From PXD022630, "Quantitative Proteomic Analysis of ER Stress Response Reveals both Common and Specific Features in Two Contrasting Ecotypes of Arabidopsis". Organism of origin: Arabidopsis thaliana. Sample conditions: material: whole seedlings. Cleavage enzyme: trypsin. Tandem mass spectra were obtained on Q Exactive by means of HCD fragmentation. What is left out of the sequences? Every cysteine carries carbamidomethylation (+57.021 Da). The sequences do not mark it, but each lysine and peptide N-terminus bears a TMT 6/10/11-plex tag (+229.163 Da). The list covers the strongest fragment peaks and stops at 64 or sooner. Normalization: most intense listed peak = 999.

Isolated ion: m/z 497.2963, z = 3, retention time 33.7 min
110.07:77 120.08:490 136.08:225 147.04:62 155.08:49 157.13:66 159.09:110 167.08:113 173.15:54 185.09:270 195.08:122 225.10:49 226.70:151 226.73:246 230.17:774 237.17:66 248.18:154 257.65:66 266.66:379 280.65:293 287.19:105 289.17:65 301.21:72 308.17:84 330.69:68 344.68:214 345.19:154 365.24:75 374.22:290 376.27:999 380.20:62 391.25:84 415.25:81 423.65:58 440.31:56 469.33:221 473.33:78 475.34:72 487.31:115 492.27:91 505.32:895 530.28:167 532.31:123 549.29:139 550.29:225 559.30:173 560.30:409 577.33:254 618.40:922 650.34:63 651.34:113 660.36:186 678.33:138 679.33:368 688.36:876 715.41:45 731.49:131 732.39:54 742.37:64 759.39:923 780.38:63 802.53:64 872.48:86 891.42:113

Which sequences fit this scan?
{"GSWQAILEK": "99%"}

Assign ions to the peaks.
y1 376.27, b5 759.39, y3 618.40, y2 505.32, b4 688.36, tag ion 230.17, b3 560.30, b2 374.22, a4 660.36, y4 731.49, a3 532.31, y2-H2O 487.31, imm W 159.09, b1 287.19, b6 872.48, b5-NH3 742.37, y5 802.53

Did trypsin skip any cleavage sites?
Missed sites: 0.